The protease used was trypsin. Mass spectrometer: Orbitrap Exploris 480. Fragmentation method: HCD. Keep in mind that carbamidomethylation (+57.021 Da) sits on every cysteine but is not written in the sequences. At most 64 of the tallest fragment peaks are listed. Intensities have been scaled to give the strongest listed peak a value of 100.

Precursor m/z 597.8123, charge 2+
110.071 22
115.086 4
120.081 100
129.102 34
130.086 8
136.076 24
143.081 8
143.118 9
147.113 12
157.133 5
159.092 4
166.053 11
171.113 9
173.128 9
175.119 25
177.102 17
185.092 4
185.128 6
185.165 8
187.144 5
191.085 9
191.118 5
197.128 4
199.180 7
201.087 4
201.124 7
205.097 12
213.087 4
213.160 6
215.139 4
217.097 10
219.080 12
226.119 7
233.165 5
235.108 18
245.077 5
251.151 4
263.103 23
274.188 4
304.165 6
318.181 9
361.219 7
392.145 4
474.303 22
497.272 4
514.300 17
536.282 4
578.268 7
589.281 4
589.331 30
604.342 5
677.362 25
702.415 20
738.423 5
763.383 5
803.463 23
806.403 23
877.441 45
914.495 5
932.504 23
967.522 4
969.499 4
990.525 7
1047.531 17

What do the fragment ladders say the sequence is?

Converting the precursor at m/z 597.8123 (2+) to neutral mass gives 1193.610 Da.

From the C-terminus, the y series, with water plus one proton (19.018) as its origin:
y1 175.119: +156.101 = R
y2 304.165: +129.046 = E
y4 514.300: +210.135 = perhaps L/I + P (order unknown)
y5 677.362: +163.062 = Y
y6 806.403: +129.041 = E
y7 877.441: +71.038 = A
y8 990.525: +113.084 = L/I
Intact peptide (MH+) less the final y ion: 204.09 = perhaps F + G (order unknown)

Reading the b ions from the N-terminus, with a proton (1.007) as the start:
b2 205.097: +204.090 = perhaps F + G (order unknown)
b3 318.181: +113.084 = L/I

These singly charged ions give only part of the sequence: {204.090}LAEY{210.135}ER. Mass does not tell L from I, so L stands for either.

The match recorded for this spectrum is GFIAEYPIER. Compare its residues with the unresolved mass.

- GF: calculated 204.090, observed 204.090
- PI: calculated 210.137, observed 210.135
Peptide mass: 1193.608 Da (calculated).

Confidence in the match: 99%
Peak labels: 120.08 imm. F | 877.44 y7 | 677.36 y5 | 175.12 y1 | 136.08 imm. Y | 806.40 y6 | 177.10 a2 | 514.30 y4 | 205.10 b2 | 318.18 b3 | 990.53 y8 | 304.17 y2 | 497.27 y4-NH3